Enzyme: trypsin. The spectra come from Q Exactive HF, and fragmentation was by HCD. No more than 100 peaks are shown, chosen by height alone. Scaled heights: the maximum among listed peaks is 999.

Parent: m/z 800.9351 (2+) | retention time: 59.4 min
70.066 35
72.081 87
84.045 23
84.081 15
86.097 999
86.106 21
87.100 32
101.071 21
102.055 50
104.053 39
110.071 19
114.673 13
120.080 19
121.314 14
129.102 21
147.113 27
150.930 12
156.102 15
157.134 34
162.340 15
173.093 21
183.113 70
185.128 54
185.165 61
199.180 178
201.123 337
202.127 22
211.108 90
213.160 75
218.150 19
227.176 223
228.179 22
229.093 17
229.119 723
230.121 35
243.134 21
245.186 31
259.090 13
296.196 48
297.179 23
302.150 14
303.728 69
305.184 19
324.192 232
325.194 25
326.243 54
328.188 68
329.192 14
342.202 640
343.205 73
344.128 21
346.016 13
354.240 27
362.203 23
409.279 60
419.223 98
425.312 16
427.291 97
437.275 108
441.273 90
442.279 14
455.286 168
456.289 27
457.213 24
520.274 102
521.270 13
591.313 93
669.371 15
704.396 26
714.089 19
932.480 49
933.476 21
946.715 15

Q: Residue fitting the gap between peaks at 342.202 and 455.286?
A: Between the peaks lies a gap of 113.084, matching leucine or isoleucine (L/I), for which the residue mass is 113.084.

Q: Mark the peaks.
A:
imm P 70.066
imm V 72.081
imm E-H2O 84.045
imm K-NH3 84.081
imm L/I 86.097
imm L/I M+1 87.100
a1 102.055
imm M 104.053
y1-H2O 129.102
y1 147.113
internal-LA-CO 157.134
internal-AT 173.093
internal-LA 185.128
internal-VL-CO 185.165
internal-LL-CO 199.180
a2 201.123
a2 M+1 202.127
b2-H2O 211.108
internal-VL 213.160
y2 218.150
internal-LL 227.176
internal-LL M+1 228.179
b2 229.119
b2 M+1 230.121
y3 305.184
b3-H2O 324.192
b3-H2O M+1 325.194
internal-VLL 326.243
internal-LVD 328.188
internal-LVD M+1 329.192
b3 342.202
b3 M+1 343.205
internal-DPM 344.128
y4 362.203
y5 419.223
internal-VLLV 425.312
a4 427.291
b4-H2O 437.275
internal-LLVD 441.273
internal-LLVD M+1 442.279
b4 455.286
b4 M+1 456.289
internal-DPML 457.213
y6 520.274
y7 591.313
b6 669.371
y8 704.396
y10 932.480
y10 M+1 933.476

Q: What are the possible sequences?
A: EVLLVDPMLATGGSAK (firm)

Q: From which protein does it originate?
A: Uracil phosphoribosyltransferase (upp, A0A3F3H0M6), residues 126 to 141.

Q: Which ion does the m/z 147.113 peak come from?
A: The ion y1 accounts for m/z 147.113: the last residue (K), charge 1+.

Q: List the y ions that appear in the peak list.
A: y1, y2, y3, y4, y5, y6, y7, y8 and y10.

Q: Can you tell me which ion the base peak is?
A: mz=86.097; ion=imm L/I; description=the immonium ion of leucine or isoleucine